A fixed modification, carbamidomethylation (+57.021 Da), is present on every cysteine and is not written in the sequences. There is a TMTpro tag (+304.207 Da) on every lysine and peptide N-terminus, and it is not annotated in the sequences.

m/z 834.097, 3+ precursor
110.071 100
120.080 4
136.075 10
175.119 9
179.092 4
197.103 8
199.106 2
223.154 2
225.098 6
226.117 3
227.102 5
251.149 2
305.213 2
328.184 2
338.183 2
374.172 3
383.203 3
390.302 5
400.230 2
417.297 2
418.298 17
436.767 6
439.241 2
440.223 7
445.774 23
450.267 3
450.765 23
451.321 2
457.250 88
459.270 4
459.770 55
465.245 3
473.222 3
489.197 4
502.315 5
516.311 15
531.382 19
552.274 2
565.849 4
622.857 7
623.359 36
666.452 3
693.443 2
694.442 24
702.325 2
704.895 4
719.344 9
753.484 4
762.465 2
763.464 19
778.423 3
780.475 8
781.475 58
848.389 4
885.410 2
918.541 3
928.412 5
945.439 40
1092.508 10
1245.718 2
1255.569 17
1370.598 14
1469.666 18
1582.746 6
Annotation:
175.119: y(1) +R
400.230: y(3) +PQ
457.250: y(4) +G
719.344: y(6) +FD
848.389: y(7) +E
945.439: y(8) +P
473.222: y(8)^2
1092.508: y(9) +F
1255.569: y(10) +Y
1370.598: y(11) +D
1469.666: y(12) +V
1582.746: y(13) +L
418.298: b(1) +I
531.382: b(2) +L
694.442: b(3) +Y
781.475: b(4) +S
918.541: b(5) +H
459.770: b(5)^2
516.311: b(6)^2 +L
565.849: b(7)^2 +V
1245.718: b(8) +D
623.359: b(8)^2
704.895: b(9)^2 +Y
778.423: b(10)^2 +F
383.203: y(3)-NH3
439.241: y(4)-H2O
440.223: y(4)-NH3
702.325: y(6)-NH3
928.412: y(8)-NH3
763.464: b(4)-H2O
450.765: b(5)-H2O^2
390.302: a(1)
666.452: a(3)
753.484: a(4)
197.103: SH-CO internal
199.106: PE-CO internal
223.154: HL-CO internal
225.098: SH internal
226.117: PQ internal
227.102: PE internal
251.149: HL internal
328.184: LVD internal
338.183: SHL internal
374.172: FPE internal
465.245: HLVD internal
489.197: PEFD internal
110.071: imm. H
120.080: imm. F
136.075: imm. Y
305.213: cleaved tag
Peptide call: ILYSHLVDYFPEFDGPQR (prob. 99%)
PTMs: only the fixed ones
Molecular formula: C112[13C]7H171N25[15N]2O32
Calculated mass: 2499.2759 Da
Share of listed intensity explained: 90%
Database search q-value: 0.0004
Source protein: Guanine nucleotide-binding protein subunit alpha-11 (GNA11, P29992)
Protein's organism: Homo sapiens
Neutral mass: 2499.269 Da

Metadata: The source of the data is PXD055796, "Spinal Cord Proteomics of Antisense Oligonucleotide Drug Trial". Origin (species): Homo sapiens. The sample: run type: fraction series; material: spinal cord tissue; extract: high-pH reversed-phase peptide fraction; fraction: 05. For digestion, trypsin was used. Acquisition: HCD on Orbitrap Astral.